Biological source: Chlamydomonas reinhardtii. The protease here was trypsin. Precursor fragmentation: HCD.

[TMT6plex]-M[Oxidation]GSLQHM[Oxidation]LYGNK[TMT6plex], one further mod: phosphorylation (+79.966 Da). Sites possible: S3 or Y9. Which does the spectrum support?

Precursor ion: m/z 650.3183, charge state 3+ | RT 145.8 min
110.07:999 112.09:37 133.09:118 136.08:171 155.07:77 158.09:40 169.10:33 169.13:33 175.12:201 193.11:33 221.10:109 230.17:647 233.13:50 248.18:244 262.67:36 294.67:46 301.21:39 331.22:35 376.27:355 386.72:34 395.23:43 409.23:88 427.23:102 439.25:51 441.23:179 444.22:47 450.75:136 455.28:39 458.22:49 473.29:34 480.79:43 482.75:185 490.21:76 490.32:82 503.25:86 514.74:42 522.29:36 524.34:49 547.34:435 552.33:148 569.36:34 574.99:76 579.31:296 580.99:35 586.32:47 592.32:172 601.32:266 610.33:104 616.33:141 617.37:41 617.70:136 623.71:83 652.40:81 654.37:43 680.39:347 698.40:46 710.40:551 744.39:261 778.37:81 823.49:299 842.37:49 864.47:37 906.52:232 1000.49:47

With the modification at S3, the peptide reads [TMT6plex]-M[Oxidation]GS[Phospho]LQHM[Oxidation]LYGNK[TMT6plex]. The evidence from b6++ at 490.21, y4+ at 710.40 and y5+ at 823.49 fits S3 and not Y9.

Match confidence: 0.99
Ions assigned: 110.07 -> H immonium | 230.17 -> intact tag | 710.40 -> y4+ | 547.34 -> y3+ | 376.27 -> y1+ | 823.49 -> y5+ | 744.39 -> b5-H3PO4+ | 906.52 -> y6-CH4SO+ | 441.23 -> b6-H3PO4++ | 136.08 -> Y immonium | 616.33 -> b4-H3PO4+ | 503.25 -> b3-H3PO4+ | 490.32 -> y2+ | 778.37 -> b5-CH4SO+ | 490.21 -> b6++ | 842.37 -> b5+ | 514.74 -> b7-H3PO4++ | 473.29 -> y2-NH3+